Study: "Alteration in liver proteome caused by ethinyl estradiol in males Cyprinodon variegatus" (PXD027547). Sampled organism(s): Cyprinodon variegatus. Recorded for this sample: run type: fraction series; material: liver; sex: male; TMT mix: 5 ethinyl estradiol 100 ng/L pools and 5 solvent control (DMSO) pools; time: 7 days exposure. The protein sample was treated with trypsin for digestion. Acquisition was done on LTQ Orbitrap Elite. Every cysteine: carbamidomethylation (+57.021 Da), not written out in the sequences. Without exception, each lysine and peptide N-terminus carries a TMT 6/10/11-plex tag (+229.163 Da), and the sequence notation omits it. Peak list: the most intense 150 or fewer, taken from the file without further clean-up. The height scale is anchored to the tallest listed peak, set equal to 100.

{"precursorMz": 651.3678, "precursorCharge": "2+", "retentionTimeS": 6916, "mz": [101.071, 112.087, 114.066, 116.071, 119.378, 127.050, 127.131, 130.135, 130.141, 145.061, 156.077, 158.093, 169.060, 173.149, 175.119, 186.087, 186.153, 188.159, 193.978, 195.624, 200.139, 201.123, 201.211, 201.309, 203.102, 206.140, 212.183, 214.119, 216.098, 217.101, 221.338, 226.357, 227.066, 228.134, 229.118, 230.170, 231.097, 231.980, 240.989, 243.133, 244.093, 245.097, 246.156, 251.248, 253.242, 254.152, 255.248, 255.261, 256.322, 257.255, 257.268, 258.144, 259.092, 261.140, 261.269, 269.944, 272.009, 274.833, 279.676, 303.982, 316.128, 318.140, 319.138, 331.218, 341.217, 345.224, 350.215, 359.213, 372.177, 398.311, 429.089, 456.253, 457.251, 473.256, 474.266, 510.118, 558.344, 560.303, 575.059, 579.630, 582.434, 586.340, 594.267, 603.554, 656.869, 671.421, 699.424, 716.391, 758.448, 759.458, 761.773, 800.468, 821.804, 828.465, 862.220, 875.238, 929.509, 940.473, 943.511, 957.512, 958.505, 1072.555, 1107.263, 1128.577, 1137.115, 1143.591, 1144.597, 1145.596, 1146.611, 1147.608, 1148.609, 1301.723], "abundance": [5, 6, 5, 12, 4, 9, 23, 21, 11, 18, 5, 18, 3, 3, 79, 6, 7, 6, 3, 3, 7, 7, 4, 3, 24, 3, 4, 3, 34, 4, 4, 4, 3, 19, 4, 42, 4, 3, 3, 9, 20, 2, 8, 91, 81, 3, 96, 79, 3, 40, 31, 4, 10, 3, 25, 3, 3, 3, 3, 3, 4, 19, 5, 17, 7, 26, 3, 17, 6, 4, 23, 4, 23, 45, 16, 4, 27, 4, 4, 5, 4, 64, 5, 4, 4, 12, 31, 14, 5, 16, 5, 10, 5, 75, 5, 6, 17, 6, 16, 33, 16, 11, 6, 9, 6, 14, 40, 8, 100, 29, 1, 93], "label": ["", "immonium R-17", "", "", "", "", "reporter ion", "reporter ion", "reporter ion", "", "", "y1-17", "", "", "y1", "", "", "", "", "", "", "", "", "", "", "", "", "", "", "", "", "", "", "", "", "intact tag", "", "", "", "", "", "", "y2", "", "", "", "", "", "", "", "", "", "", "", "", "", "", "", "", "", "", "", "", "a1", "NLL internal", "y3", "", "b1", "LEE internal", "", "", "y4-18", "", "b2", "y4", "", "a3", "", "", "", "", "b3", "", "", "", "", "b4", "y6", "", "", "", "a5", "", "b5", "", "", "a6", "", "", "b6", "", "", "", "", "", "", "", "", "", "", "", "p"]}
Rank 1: ENLLEEVAR (confidence 99%)
Monoisotopic mass: 1300.7190 Da
Mass error: +1.6 ppm
Observed mass: 1300.721 Da
Stretches of unproven order: none